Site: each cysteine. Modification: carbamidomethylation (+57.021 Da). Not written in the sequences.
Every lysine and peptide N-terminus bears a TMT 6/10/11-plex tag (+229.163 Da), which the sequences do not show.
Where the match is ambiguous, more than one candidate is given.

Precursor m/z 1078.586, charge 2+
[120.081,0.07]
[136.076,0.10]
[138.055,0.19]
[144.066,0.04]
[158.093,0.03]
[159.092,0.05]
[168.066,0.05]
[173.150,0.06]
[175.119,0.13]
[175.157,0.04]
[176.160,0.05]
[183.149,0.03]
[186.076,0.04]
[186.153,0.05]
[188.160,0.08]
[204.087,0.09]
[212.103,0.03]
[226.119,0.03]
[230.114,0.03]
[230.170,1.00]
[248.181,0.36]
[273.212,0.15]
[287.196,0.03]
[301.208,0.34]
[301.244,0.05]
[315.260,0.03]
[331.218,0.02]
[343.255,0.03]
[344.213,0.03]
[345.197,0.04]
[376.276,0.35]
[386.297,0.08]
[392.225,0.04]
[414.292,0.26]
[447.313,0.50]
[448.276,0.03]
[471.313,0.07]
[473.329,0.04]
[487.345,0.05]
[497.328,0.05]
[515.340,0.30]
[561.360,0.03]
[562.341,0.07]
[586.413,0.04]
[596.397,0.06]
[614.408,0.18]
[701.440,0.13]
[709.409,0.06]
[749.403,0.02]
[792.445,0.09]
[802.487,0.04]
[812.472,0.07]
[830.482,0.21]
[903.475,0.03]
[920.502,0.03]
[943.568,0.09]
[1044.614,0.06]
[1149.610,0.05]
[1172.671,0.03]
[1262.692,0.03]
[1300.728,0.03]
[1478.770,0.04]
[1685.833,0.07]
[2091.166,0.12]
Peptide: ALTVSELTQQM(ox)FDAK (prob. 0.99)
Modifications: oxidation on M11
Elemental formula: C89[13C]8H160N20[15N]2O30S
Matched intensity: 69%
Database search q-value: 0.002
What each peak is:
[120.081,0.07] "imm(F)"
[136.076,0.10] "?"
[138.055,0.19] "?"
[144.066,0.04] "?"
[158.093,0.03] "?"
[159.092,0.05] "?"
[168.066,0.05] "?"
[173.150,0.06] "?"
[175.119,0.13] "?"
[175.157,0.04] "?"
[176.160,0.05] "?"
[183.149,0.03] "?"
[186.076,0.04] "?"
[186.153,0.05] "?"
[188.160,0.08] "?"
[204.087,0.09] "?"
[212.103,0.03] "TQ-H2O internal"
[226.119,0.03] "?"
[230.114,0.03] "TQ internal"
[230.170,1.00] "intact tag"
[248.181,0.36] "?"
[273.212,0.15] "a(1)"
[287.196,0.03] "?"
[301.208,0.34] "b(1)"
[301.244,0.05] "?"
[315.260,0.03] "?"
[331.218,0.02] "?"
[343.255,0.03] "?"
[344.213,0.03] "?"
[345.197,0.04] "?"
[376.276,0.35] "y(1)"
[386.297,0.08] "a(2)"
[392.225,0.04] "?"
[414.292,0.26] "b(2)"
[447.313,0.50] "y(2)"
[448.276,0.03] "?"
[471.313,0.07] "?"
[473.329,0.04] "?"
[487.345,0.05] "a(3)"
[497.328,0.05] "b(3)-H2O"
[515.340,0.30] "b(3)"
[561.360,0.03] "?"
[562.341,0.07] "y(3)"
[586.413,0.04] "a(4)"
[596.397,0.06] "b(4)-H2O"
[614.408,0.18] "b(4)"
[701.440,0.13] "b(5)"
[709.409,0.06] "y(4)"
[749.403,0.02] "?"
[792.445,0.09] "y(5)-CH4SO"
[802.487,0.04] "a(6)"
[812.472,0.07] "b(6)-H2O"
[830.482,0.21] "b(6)"
[903.475,0.03] "?"
[920.502,0.03] "y(6)-CH4SO"
[943.568,0.09] "b(7)"
[1044.614,0.06] "b(8)"
[1149.610,0.05] "y(8)-CH4SO"
[1172.671,0.03] "b(9)"
[1262.692,0.03] "y(9)-CH4SO"
[1300.728,0.03] "b(10)"
[1478.770,0.04] "y(11)-CH4SO"
[1685.833,0.07] "?"
[2091.166,0.12] "?"

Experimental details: The sample: organism: Eulimnogammarus verrucosus; material: whole body; mixed conditions: heat shock (24.6 °C, 24 h), control 6 °C before and after exposition, pooled reference. Enzyme used for proteolysis: trypsin. Measurements were performed with Q Exactive as the instrument. Fragments with a clear isotope pattern were recalculated as singly charged ions.